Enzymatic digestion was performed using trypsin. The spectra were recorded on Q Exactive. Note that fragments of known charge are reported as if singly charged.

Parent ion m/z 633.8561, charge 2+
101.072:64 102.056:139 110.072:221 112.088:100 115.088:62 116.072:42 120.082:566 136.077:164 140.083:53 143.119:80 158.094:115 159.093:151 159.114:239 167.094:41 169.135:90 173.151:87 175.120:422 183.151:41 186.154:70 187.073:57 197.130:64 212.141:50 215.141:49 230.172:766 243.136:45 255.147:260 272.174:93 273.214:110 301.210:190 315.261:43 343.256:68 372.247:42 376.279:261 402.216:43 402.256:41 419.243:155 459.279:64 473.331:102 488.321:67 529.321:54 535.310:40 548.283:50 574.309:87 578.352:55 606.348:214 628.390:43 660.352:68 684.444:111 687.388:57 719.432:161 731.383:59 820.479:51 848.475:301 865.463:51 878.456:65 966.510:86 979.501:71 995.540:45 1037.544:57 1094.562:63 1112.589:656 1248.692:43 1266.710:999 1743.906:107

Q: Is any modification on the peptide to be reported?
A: Yes, it carries a TMT 6/10/11-plex tag on the N-terminus.

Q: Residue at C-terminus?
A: The residue is arginine (R).

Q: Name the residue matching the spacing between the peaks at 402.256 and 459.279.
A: Observed difference: 57.023. Matching residue: glycine (G). Residue mass: 57.021.

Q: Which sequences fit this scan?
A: (tmt)-ATGFLEFPR, probability 99%

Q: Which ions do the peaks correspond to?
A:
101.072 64 unassigned
102.056 139 Imm-E
110.072 221 unassigned
112.088 100 Imm-R-NH3
115.088 62 unassigned
116.072 42 unassigned
120.082 566 Imm-F
136.077 164 unassigned
140.083 53 unassigned
143.119 80 unassigned
158.094 115 y1-NH3
159.093 151 unassigned
159.114 239 unassigned
167.094 41 unassigned
169.135 90 unassigned
173.151 87 unassigned
175.120 422 y1
183.151 41 unassigned
186.154 70 unassigned
187.073 57 unassigned
197.130 64 unassigned
212.141 50 unassigned
215.141 49 unassigned
230.172 766 cleaved tag
243.136 45 unassigned
255.147 260 y2-NH3
272.174 93 y2
273.214 110 a1
301.210 190 b1
315.261 43 unassigned
343.256 68 unassigned
372.247 42 unassigned
376.279 261 unassigned
402.216 43 y3-NH3
402.256 41 b2
419.243 155 y3
459.279 64 b3
473.331 102 unassigned
488.321 67 unassigned
529.321 54 unassigned
535.310 40 unassigned
548.283 50 y4
574.309 87 unassigned
578.352 55 a4
606.348 214 b4
628.390 43 unassigned
660.352 68 unassigned
684.444 111 unassigned
687.388 57 unassigned
719.432 161 b5
731.383 59 unassigned
820.479 51 a6
848.475 301 b6
865.463 51 y7
878.456 65 unassigned
966.510 86 y8
979.501 71 unassigned
995.540 45 b7
1037.544 57 unassigned
1094.562 63 unassigned
1112.589 656 unassigned
1248.692 43 unassigned
1266.710 999 prec
1743.906 107 unassigned

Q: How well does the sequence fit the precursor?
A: With a calculated m/z of 633.8558, the error comes to +0.4 ppm.

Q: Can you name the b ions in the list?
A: b1, b2, b3, b4, b5, b6 and b7.

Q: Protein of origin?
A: Glutamate synthase [NADPH] small chain (gltD, Q0K673), residues 4 to 12.

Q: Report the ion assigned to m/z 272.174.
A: The peak at m/z 272.174 comes from y2, that is, the last 2 residues (PR), charge 1+.